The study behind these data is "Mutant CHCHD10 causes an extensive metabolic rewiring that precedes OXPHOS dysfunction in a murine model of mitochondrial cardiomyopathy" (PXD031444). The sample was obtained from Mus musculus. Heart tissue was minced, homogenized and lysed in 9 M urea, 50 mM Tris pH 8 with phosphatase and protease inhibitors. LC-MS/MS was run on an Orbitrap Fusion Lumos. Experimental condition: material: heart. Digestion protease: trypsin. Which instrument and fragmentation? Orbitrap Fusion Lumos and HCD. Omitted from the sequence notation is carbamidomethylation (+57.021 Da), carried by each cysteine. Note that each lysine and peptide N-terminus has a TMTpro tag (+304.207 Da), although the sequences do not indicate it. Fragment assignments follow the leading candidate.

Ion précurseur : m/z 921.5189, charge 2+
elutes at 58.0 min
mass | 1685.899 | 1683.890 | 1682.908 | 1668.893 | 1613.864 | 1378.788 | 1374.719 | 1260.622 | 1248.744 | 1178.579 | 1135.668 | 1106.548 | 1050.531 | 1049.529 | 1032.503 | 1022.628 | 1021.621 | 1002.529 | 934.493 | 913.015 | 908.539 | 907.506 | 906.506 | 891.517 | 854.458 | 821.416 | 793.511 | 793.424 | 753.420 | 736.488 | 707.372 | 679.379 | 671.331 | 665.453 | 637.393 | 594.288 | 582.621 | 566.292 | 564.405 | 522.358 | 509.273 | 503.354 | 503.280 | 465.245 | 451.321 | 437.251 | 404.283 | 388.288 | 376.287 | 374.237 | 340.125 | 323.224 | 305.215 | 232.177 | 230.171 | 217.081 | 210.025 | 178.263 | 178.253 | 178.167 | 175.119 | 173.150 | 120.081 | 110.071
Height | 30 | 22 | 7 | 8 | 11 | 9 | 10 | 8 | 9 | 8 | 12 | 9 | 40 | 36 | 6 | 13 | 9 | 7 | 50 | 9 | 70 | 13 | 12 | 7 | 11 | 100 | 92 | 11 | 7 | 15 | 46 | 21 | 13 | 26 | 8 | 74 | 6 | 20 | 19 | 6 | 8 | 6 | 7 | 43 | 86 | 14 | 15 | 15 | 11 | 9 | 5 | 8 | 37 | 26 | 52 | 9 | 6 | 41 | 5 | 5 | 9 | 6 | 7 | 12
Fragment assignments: cleaved tag 305.215 | a1 437.251 | y1 451.321 | b1 465.245 | y2 564.405 | a2 566.292 | b2 594.288 | y3 665.453 | a3 679.379 | b3 707.372 | y4 736.488 | a4 793.424 | y5 793.511 | b4 821.416 | y6-NH3 891.517 | a5 906.506 | a5 iso1 907.506 | y6 908.539 | b5 934.493 | y7 1021.621 | b6-NH3 1032.503 | b6 1049.529 | b6 iso1 1050.531 | b7 1106.548 | y8 1135.668 | y9 1248.744 | b9-H2O 1260.622
Sequences that fit:
1. CEININ(deam)GATLK	99%
PTMs: deamidation on N6
Chemical formula: C67[13C]14H138N16[15N]4O25S
Precursor error: +1.0 ppm
Share of listed intensity explained: 66%
Cleavages seen: 10 of 10
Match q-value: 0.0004
Protein: Fibrillin-1 (Fbn1, Q61554)
Protein positions: 864-874
Organism: Mus musculus
Precursor neutral mass: 1841.023 Da